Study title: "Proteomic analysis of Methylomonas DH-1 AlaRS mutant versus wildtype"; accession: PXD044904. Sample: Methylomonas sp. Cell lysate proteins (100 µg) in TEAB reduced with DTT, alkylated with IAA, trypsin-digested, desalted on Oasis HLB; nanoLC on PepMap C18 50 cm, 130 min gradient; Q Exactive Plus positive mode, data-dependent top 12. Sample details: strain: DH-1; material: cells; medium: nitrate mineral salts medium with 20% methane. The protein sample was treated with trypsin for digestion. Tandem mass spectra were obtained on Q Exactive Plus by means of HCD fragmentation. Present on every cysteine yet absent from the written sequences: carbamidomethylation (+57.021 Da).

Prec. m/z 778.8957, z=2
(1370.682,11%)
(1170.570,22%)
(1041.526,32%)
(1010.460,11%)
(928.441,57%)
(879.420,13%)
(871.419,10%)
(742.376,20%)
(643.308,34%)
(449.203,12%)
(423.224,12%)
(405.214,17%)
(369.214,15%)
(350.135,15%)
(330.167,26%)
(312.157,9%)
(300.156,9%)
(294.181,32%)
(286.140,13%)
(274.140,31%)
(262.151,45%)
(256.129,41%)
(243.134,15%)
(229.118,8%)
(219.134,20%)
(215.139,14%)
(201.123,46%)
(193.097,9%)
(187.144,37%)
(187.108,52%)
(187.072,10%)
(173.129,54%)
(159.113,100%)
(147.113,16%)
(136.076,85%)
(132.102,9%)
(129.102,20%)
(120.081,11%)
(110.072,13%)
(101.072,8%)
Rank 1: no confident match
Observed mass: 1555.777 Da